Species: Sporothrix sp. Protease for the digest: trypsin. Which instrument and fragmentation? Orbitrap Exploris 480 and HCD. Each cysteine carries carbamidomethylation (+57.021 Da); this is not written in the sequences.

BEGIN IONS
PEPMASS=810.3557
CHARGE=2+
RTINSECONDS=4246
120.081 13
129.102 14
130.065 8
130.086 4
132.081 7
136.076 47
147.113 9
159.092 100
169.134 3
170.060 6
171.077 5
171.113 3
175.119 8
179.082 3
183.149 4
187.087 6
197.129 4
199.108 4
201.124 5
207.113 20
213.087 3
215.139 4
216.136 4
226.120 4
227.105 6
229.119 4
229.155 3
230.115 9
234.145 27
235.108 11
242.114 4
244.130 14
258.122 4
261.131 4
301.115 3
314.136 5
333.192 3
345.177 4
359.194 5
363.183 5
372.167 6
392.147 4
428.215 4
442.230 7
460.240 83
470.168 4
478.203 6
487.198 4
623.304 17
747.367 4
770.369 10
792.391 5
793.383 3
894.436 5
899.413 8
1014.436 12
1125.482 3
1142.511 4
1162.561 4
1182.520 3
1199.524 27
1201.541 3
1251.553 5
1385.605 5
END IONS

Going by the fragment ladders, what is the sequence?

Converting the precursor at m/z 810.3557 (2+) to neutral mass gives 1618.697 Da.

In the y series, reading runs from the C-terminus and begins at water plus a proton (19.018):
y1 147.113: +128.095 = K
y2 234.145: +87.032 = S
y3 363.183: +129.038 = E
y4 460.240: +97.057 = P
y5 623.304: +163.064 = Y
y6 770.369: +147.065 = F
y7 899.413: +129.044 = E
y8 1014.436: +115.023 = D
y9 1142.511: +128.075 = Q
y10 1199.524: +57.013 = G
y11 1385.605: +186.081 = W
Step from the last y ion to MH+: 234.10 = a gap, perhaps A + Y, or F + S, or H + P

b ladder, read from the N-terminal end, beginning with a proton (1.007):
b2 235.108: +234.101 = a gap, perhaps A + Y, or F + S, or H + P
b4 478.203: +243.095 = a gap, perhaps D + Q, or E + N, or G + W

These steps get as far as <gap 234.101>WGQDEFYPESK, leaving the gaps open.

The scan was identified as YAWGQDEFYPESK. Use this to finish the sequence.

YA accounts for the 234.101 gap (calc. 234.100).
Its calculated mass is 1618.694 Da, and the precursor gives 1618.697.

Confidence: high, 99%
Annotation: y1 at 147.113 | y2 at 234.145 | y3 at 363.183 | y4 at 460.240 | y5 at 623.304 | y6 at 770.369 | y7 at 899.413 | y8 at 1014.436 | y9 at 1142.511 | y10 at 1199.524 | y11 at 1385.605 | b2 at 235.108 | b4 at 478.203 | y1-H2O at 129.102 | y1-NH3 at 130.086 | y2-H2O at 216.136 | y3-H2O at 345.177 | y4-H2O at 442.230 | y9-NH3 at 1125.482 | a2 at 207.113 | internal-PE-CO at 199.108 | internal-PE at 227.105 | internal-AW at 258.122 | internal-GQD at 301.115 | internal-PES at 314.136 | internal-WGQ at 372.167 | internal-DEF at 392.147 | imm(F) at 120.081 | imm(Y) at 136.076 | imm(W) at 159.092